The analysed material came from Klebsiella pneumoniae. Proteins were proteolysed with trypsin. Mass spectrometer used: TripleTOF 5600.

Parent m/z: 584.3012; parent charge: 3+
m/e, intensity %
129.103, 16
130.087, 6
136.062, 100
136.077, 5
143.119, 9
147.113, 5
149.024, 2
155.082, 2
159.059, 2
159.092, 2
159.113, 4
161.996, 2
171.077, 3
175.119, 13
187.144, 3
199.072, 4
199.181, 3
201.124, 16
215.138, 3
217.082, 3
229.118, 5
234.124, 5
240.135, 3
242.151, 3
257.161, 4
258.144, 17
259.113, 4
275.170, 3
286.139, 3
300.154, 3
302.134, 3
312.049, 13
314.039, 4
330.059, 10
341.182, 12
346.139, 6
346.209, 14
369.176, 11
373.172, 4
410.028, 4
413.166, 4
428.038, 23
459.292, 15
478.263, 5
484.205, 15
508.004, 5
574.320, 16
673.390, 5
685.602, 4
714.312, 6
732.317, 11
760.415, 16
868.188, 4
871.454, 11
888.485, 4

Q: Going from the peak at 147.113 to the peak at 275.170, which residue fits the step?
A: The gap amounts to 128.057; the matching residue is glutamine (Q) at residue mass 128.059.

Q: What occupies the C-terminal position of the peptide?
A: It is lysine (K).

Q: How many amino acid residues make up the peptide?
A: 16 residues.

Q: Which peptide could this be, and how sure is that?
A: ESGLDFTLQSVDLAQK
Chance of being right: 0.99

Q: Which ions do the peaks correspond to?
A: 147.113 (y1+), 275.170 (y2+), 346.209 (y3+), 459.292 (y4+), 574.320 (y5+), 673.390 (y6+), 760.415 (y7+), 888.485 (y8+), 217.082 (b2+), 129.103 (y1-H2O+), 130.087 (y1-NH3+), 257.161 (y2-H2O+), 258.144 (y2-NH3+), 871.454 (y8-NH3+), 199.072 (b2-H2O+), 369.176 (b4-H2O+), 484.205 (b5-H2O+), 732.317 (b7-H2O+), 286.139 (int(GLD)), 300.154 (int(DLA)), 302.134 (int(SVD)), 373.172 (int(SGLD))

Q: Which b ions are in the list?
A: b2.

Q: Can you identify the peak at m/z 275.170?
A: At m/z 275.170 the ion is y2+, which denotes the last 2 residues (QK), charge 1+.

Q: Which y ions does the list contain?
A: y1, y2, y3, y4, y5, y6, y7 and y8.